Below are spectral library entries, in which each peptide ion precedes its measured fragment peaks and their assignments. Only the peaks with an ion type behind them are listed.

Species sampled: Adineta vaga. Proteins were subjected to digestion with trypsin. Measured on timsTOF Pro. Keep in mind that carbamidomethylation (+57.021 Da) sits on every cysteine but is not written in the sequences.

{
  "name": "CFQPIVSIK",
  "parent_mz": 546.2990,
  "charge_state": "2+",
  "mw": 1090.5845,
  "mz": [656.434, 784.494, 280.111, 446.298, 436.165, 347.228, 308.106, 559.382, 339.203, 537.293, 310.210, 638.421, 419.139, 931.566, 533.220, 329.218],
  "RelativeIntensity": [100, 36, 33, 19, 19, 15, 8, 7, 4, 4, 4, 4, 3, 3, 2, 2],
  "ion": ["y6", "y7", "a2", "y4", "b3", "y3", "b2", "y5", "internal-QPI", "p-H2O++", "internal-PIV", "y6-H2O", "b3-NH3", "y8", "b4", "y3-H2O"]
}
ID confidence: high